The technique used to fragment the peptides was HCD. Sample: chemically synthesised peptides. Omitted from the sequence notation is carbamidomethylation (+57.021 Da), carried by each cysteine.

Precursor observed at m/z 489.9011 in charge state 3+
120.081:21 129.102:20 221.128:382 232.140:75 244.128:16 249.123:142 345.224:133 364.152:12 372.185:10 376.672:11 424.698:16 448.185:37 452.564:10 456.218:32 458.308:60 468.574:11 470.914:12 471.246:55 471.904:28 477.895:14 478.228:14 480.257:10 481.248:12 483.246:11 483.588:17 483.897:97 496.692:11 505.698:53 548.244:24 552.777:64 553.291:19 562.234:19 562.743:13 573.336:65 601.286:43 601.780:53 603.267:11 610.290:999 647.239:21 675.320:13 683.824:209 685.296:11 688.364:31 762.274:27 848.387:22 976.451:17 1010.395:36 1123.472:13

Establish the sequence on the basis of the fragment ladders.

Precursor m/z = 489.9011, charge = 3+, neutral mass = 1466.681 Da.

The y-ion series, read from the C-terminus, with a start of 19.018 (water plus a proton):
y2 232.140: +213.122 = tentatively G + R, or N + V, order unknown
y3 345.224: +113.084 = L/I
y4 458.308: +113.084 = L/I
y5 573.336: +115.028 = D
y6 688.364: +115.028 = D
y7 848.387: +160.023 = C(+57.02)
y8 976.451: +128.064 = Q
From the last y ion up to MH+: 491.24 = residues left unassigned

Series: b; read from: N-terminus; start: a proton (1.007):
b2 249.123: +248.116 = tentatively F + T, order unknown
b3 364.152: +115.029 = D
b ion 1010.395: +646.243 = residues left unassigned
b ion 1123.472: +113.077 = L/I
From the end of the b ladder to the whole peptide (MH+, less water): 326.21 = residues left unassigned

Given the precursor mass, the b ion at 364.152 and the y ion at 976.451 break bonds that are 128.09 apart: K

The steps fix [248.116 Da]DKQCDDLL[213.122 Da], where a mass stands for residues that they leave open. L is written for L/I.

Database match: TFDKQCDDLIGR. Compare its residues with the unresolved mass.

TF accounts for the 248.116 gap (calc. 248.116).
GR accounts for the 213.122 gap (calc. 213.123).
Total: 1466.682 Da calculated, 1466.681 Da from the precursor.

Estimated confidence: very strong
Ions assigned:
232.14,y2
345.22,y3
458.31,y4
573.34,y5
688.36,y6
848.39,y7
424.70,y7^2+
976.45,y8
552.78,y9^2+
610.29,y10^2+
683.82,y11^2+
456.22,y11^3+
249.12,b2
364.15,b3
448.19,b7^2+
1010.40,b8
505.70,b8^2+
1123.47,b9
562.23,b9^2+
601.29,y10-H2O^2+
601.78,y10-NH3^2+
496.69,b8-H2O^2+
221.13,a2
483.90,precursor-H2O^3+
244.13,internal DK
372.19,internal DKQ
120.08,imm F